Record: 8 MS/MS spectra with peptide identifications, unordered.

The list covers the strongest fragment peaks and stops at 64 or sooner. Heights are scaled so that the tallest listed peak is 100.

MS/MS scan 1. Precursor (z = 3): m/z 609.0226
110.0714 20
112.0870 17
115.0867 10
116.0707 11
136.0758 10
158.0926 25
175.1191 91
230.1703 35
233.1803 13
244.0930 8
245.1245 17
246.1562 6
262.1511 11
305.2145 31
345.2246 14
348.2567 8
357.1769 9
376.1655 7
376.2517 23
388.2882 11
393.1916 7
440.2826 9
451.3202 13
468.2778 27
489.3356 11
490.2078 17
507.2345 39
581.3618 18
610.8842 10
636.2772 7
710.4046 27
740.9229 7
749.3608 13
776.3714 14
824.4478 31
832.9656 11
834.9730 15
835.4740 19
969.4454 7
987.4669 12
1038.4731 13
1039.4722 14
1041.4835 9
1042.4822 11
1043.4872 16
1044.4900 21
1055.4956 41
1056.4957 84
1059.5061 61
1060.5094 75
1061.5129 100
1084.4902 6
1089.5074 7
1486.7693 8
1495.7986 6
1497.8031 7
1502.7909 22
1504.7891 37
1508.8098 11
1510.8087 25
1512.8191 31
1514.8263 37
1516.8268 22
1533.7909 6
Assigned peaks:
- Imm-R-NH3, 112.0870
- y1-NH3, 158.0926
- y1, 175.1191
- y2, 246.1562
- cleaved tag, 305.2145
- y3, 345.2246
- a1, 348.2567
- b1, 376.2517
- b2, 489.3356
- b6++, 610.8842
- b8++, 740.9229
- y7, 776.3714
Interpretation: (tmtpro)-AIQK(tmtpro)GNMEVAR, secure, 99%

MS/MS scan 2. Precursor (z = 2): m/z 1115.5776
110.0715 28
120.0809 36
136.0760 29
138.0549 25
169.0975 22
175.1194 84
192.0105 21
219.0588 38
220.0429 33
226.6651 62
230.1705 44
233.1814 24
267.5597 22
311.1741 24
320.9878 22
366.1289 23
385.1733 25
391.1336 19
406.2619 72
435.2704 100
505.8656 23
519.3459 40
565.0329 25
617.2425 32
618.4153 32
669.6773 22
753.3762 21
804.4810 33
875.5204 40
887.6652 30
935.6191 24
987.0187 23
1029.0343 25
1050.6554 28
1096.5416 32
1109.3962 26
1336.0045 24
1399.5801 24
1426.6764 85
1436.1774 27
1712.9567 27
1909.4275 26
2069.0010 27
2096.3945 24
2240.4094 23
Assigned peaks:
- Imm-F, 120.0809
- Imm-Y, 136.0760
- y1, 175.1194
- internal-YSD, 366.1289
- b1, 406.2619
- y3, 435.2704
- b2, 519.3459
- b3, 618.4153
- b5, 804.4810
- b6, 875.5204
- y10, 1096.5416
- y13, 1426.6764
Interpretation: (tmtpro)-TIVADAMQGPAAYSDLFR, probable, 90%

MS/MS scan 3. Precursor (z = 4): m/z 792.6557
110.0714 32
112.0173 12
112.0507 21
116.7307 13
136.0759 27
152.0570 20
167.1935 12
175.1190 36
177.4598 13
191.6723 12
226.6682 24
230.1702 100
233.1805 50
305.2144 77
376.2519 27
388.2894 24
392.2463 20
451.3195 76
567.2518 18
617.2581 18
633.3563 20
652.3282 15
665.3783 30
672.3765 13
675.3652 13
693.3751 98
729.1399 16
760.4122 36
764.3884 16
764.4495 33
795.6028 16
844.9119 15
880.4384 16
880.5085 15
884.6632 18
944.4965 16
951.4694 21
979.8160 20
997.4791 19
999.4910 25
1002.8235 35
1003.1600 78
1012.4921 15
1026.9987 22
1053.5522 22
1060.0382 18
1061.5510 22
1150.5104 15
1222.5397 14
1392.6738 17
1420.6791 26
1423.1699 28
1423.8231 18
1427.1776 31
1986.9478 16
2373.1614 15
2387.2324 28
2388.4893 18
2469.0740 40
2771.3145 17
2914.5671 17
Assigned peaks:
- cleaved tag, 305.2144
- b1, 376.2519
- y1, 451.3195
- b3, 633.3563
- b8++, 652.3282
- b13++, 844.9119
- b14++, 880.4384
- b16++, 951.4694
- y6, 1053.5522
Interpretation: (tmtpro)-AEQQQREEAGGEAAAAAAAERGEMK(tmtpro), probable, 90%

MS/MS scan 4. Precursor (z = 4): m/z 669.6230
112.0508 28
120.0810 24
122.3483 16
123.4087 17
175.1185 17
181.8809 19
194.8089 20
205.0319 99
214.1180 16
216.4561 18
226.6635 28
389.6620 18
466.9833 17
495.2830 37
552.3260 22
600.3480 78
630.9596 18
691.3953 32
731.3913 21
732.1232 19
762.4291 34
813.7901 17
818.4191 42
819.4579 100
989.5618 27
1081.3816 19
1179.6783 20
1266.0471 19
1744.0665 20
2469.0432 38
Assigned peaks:
- y1, 175.1185
- internal-AAA, 214.1180
- y6, 600.3480
- b4, 691.3953
- y7, 731.3913
- b5, 762.4291
- y8, 818.4191
- b6, 819.4579
- b8, 989.5618
Interpretation: (tmtpro)-DLSAAGIGLLAAATQSLSMPASLGR, probable, 90%

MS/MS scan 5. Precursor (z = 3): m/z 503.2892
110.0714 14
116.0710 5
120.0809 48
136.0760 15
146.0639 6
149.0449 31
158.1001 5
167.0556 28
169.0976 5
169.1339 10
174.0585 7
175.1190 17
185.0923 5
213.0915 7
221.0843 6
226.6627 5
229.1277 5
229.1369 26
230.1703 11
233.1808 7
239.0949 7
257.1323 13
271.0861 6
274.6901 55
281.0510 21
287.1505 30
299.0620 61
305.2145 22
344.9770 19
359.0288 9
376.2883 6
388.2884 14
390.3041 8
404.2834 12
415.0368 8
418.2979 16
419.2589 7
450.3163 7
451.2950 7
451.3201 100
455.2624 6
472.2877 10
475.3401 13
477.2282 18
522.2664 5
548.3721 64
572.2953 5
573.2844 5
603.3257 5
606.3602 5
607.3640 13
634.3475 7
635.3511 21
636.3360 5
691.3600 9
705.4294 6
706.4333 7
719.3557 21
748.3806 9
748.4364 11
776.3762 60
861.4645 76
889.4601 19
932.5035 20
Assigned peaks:
- Imm-F, 120.0809
- a1, 146.0639
- b1, 174.0585
- y2++, 274.6901
- cleaved tag, 305.2145
- y1, 451.3201
- b3, 477.2282
- y2, 548.3721
- b4-NH3, 573.2844
- a5, 691.3600
- b5, 719.3557
- a6, 748.3806
- b6, 776.3762
- a7, 861.4645
- b7, 889.4601
Interpretation: (ac)-MFRIEGLAPK(tmtpro), secure, 99%

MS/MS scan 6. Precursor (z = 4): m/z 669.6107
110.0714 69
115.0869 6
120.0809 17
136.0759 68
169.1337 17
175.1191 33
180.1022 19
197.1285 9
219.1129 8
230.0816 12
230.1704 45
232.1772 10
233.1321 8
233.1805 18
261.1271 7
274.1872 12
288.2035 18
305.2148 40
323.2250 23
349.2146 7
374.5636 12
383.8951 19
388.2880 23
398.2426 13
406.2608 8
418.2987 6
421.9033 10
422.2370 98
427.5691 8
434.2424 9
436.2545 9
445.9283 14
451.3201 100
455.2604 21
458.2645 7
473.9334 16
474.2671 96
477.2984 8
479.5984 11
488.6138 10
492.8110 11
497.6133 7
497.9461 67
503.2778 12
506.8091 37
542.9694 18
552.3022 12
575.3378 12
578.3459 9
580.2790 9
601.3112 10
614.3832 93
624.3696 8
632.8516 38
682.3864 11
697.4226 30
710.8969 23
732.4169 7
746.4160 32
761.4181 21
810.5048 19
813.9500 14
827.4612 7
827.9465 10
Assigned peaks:
- Imm-H, 110.0714
- Imm-Y, 136.0759
- internal-M(ox)L-CO, 233.1321
- internal-M(ox)L, 261.1271
- cleaved tag, 305.2148
- b5+++, 383.8951
- b6+++, 422.2370
- b1, 436.2545
- y1, 451.3201
- b7+++, 455.2604
- b8+++, 474.2671
- b9+++, 497.9461
- b4++, 506.8091
- b10+++, 552.3022
- b5++, 575.3378
- b11+++, 601.3112
- y2, 614.3832
- b6++, 632.8516
- b7++, 682.3864
- y3-CH4SO, 697.4226
- b8++, 710.8969
- b9++, 746.4160
- y3, 761.4181
- y4-CH4SO, 810.5048
- b10++, 827.9465
Interpretation: (tmtpro)-MSGK(tmtpro)HDVGAYM(ox)LM(ox)YK(tmtpro), secure, 99%

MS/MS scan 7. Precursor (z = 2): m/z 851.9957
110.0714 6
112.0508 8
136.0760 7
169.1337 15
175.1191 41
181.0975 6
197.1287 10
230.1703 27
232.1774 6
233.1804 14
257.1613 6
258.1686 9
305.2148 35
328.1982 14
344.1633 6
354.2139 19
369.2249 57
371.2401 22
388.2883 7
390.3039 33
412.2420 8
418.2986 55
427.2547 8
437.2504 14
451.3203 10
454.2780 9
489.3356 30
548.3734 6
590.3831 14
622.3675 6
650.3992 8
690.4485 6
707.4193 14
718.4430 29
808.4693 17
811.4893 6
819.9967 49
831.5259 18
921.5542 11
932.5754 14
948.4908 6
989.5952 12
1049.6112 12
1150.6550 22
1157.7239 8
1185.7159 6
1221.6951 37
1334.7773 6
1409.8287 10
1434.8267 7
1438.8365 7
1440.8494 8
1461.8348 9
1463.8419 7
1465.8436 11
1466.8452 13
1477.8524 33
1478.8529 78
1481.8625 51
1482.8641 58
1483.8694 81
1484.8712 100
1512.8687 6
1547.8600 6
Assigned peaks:
- y1, 175.1191
- y2-NH3, 257.1613
- cleaved tag, 305.2148
- internal-PVM(ox), 344.1633
- y3-NH3, 354.2139
- y3, 371.2401
- a1, 390.3039
- b1, 418.2986
- y4-CH4SO, 454.2780
- b2, 489.3356
- b3, 590.3831
- y6-CH4SO, 650.3992
- a4, 690.4485
- y7-CH4SO, 707.4193
- b4, 718.4430
- y8-CH4SO, 808.4693
- p-CH4SO++, 819.9967
- b5, 831.5259
- y9-CH4SO, 921.5542
- b6, 932.5754
- b7, 989.5952
- y10-CH4SO, 1049.6112
- y11-CH4SO, 1150.6550
- a9, 1157.7239
- b9, 1185.7159
- y12-CH4SO, 1221.6951
Interpretation: (tmtpro)-LATQLTGPVM(ox)PVR, secure, 99%

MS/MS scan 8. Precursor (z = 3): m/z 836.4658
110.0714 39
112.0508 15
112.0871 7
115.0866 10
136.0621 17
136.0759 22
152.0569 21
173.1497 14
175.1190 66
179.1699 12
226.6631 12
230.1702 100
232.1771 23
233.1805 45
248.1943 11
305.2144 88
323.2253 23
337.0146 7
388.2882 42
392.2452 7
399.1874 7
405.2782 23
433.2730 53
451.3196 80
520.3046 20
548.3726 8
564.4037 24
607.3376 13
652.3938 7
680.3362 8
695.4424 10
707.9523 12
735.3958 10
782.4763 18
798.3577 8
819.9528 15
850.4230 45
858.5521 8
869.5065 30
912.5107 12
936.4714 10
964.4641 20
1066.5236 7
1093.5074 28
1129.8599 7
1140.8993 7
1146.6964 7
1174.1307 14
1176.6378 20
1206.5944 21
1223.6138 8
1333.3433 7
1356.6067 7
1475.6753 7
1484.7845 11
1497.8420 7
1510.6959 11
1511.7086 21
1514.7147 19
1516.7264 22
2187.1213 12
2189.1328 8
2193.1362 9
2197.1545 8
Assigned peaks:
- cleaved tag, 305.2144
- a1, 405.2782
- b1, 433.2730
- y1, 451.3196
- b2, 520.3046
- y2, 564.4037
- b3, 607.3376
- y3, 695.4424
- y7++, 707.9523
- b4, 735.3958
- y4, 782.4763
- b9++, 819.9528
- b5, 850.4230
- y5, 869.5065
- a6, 936.4714
- b6, 964.4641
- b7, 1093.5074
- b8, 1206.5944
Interpretation: (tmtpro)-QSSQDNELK(tmtpro)SSMLK(tmtpro), secure, 99%

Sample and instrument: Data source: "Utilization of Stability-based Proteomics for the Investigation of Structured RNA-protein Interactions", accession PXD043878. The material is from Homo sapiens. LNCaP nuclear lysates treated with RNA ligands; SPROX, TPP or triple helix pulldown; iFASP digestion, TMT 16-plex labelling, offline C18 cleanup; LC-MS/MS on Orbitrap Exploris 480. Conditions of this sample: strain: LNCaP; material: nuclear lysate. The protease used was trypsin. Instrument: Orbitrap Exploris 480; fragmentation: HCD.